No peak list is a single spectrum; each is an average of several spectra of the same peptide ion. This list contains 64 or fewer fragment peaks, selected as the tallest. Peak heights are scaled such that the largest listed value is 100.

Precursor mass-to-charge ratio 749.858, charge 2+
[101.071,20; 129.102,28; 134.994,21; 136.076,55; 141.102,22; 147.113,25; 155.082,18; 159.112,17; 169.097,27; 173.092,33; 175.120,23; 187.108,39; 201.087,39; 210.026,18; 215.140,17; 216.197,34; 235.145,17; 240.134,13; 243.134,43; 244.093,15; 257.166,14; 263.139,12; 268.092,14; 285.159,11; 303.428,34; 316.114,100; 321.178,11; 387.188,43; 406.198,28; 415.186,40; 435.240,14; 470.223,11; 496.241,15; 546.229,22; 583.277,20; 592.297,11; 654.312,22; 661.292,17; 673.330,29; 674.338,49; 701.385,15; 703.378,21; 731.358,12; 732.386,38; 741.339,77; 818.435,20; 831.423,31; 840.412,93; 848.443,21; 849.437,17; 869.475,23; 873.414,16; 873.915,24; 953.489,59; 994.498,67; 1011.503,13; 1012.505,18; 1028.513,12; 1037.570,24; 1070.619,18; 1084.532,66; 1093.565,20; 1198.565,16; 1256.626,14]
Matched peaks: 147.11 [y1] | 496.24 [y4] | 583.28 [y5] | 654.31 [y6] | 741.34 [y7] | 840.41 [y8] | 953.49 [y9] | 1084.53 [y10] | 592.30 [y11++] | 201.09 [b2] | 316.11 [b3] | 415.19 [b4] | 546.23 [b5] | 129.10 [y1-H2O] | 173.09 [a2] | 387.19 [a4] | 136.08 [Y immonium]
Candidate sequences:
#1 AEDVMIVSASGYEK (99%)
Formula: C64H103N15O24S | Calculated mass: 1497.7021 Da | Intensity explained: 42% | Order not fixed by the main ion series: A1-E2, G11-E13

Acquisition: Taxonomy: Escherichia coli. Tandem mass spectra were obtained by HCD.